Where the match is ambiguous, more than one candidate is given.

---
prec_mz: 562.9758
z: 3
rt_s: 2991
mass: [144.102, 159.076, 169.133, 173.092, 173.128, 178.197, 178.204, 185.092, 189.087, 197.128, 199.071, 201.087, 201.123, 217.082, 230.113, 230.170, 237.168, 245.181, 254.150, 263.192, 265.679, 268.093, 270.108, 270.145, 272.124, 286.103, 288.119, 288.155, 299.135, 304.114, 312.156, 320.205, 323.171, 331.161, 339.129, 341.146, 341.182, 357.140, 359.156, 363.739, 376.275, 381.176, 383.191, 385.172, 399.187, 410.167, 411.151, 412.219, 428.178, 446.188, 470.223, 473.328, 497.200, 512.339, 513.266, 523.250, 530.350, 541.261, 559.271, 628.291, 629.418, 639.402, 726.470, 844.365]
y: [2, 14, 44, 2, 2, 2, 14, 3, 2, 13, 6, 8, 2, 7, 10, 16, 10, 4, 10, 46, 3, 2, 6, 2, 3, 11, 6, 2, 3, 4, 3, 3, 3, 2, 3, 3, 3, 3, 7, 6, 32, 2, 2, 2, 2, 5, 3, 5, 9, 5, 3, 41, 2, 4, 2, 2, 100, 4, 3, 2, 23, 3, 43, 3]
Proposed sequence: SAAESISESVPVGPK[+229.1629]
Confidence: secure, 99%
Elemental formula: C70[13C]4H124N17[15N]O26
Monoisotopic mass: 1685.9039 Da
Precursor error: +1.0 ppm
Matched intensity: 79%
Bond coverage: 10 of 14
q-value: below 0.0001
Order taken from the database: S1-A2, S7-V10
Peak identities: b2 159.076 | int VP-CO 169.133 | int AE-CO 173.092 | int SI-CO 173.128 | int ES-CO 189.087 | int VP 197.128 | int ES-H2O 199.071 | int AE 201.087 | int SI 201.123 | int ES 217.082 | b3 230.113 | tag ion 230.170 | y2(2+) 237.168 | int PVG 254.150 | y3(2+) 265.679 | int AES-H2O 270.108 | int SIS-H2O 270.145 | int AAE 272.124 | int SES-H2O 286.103 | int AES 288.119 | int SIS 288.155 | int SES 304.114 | a4 331.161 | b4-H2O 341.146 | b4 359.156 | y5(2+) 363.739 | y1 376.275 | b5-H2O 428.178 | b5 446.188 | y2 473.328 | y3-H2O 512.339 | y3 530.350 | b6-H2O 541.261 | b6 559.271 | b7-H2O 628.291 | y4 629.418 | y5 726.470 | b9-H2O 844.365

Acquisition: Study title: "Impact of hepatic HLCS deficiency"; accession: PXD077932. Origin (species): Mus musculus. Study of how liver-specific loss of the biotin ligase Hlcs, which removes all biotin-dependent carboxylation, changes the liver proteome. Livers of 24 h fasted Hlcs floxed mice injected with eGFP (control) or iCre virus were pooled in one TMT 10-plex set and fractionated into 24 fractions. Conditions of this sample: run type: fraction series; material: liver; genotype: Hlcs floxed; time: 24 h fasted; tmt mix: eGFP-injected control and iCre-injected Hlcs liver knockout; fraction: 24. The digesting enzyme was trypsin. Data were collected with HCD fragmentation on Orbitrap Fusion Lumos.